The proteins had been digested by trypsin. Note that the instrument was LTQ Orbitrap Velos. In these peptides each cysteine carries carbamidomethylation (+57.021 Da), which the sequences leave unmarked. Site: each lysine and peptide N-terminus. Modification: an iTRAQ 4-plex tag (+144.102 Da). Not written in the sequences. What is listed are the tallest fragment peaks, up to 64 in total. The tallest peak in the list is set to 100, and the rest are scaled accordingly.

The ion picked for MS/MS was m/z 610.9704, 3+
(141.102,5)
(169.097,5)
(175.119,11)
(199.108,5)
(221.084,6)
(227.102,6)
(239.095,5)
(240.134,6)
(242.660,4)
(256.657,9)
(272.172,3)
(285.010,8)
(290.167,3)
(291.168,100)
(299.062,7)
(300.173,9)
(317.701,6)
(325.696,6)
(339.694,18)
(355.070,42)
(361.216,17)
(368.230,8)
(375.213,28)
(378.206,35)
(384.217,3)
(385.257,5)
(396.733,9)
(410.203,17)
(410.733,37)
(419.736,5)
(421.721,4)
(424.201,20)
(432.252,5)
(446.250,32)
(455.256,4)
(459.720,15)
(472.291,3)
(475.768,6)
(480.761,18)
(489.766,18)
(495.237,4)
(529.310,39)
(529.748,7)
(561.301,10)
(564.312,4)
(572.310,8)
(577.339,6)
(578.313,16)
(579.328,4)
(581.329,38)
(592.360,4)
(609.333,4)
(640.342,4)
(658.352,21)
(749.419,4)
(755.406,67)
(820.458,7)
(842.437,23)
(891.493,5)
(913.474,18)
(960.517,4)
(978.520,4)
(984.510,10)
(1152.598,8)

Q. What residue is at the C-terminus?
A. The residue is arginine (R).

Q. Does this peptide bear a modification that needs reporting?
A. Yes, the following: phosphorylation on S5.

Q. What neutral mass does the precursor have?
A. Mass (neutral) 1829.889 Da, computed as (m/z − 1.00728) × 3.

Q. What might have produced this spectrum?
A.
  GRGPS(ph)PAAASPEGSPLR, very strong, 99%

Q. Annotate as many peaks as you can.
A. 175.119 (y1), 385.257 (y3), 472.291 (y4), 529.310 (y5), 658.352 (y6), 755.406 (y7), 378.206 (y7²⁺), 842.437 (y8), 421.721 (y8²⁺), 913.474 (y9), 984.510 (y10), 1152.598 (y12), 256.657 (b4²⁺), 424.201 (b7²⁺), 459.720 (b8²⁺), 495.237 (b9²⁺), 368.230 (y3-NH3), 640.342 (y6-H2O), 581.329 (b5-H3PO4), 291.168 (b5-H3PO4²⁺), 339.694 (b6-H3PO4²⁺), 749.419 (b7-H3PO4), 375.213 (b7-H3PO4²⁺), 820.458 (b8-H3PO4), 410.733 (b8-H3PO4²⁺), 891.493 (b9-H3PO4), 446.250 (b9-H3PO4²⁺), 978.520 (b10-H3PO4), 489.766 (b10-H3PO4²⁺), 529.748 (b10-H2O²⁺), 578.313 (precursor-H3PO4³⁺), 141.102 (internal PA-CO), 169.097 (internal PA), 199.108 (internal PE-CO), 227.102 (internal PE), 240.134 (internal PAA)

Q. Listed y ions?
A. y1, y3, y4, y5, y6, y7, y8, y9, y10 and y12.

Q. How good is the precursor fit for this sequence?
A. The error is -0.7 ppm relative to the theoretical m/z of 610.9708.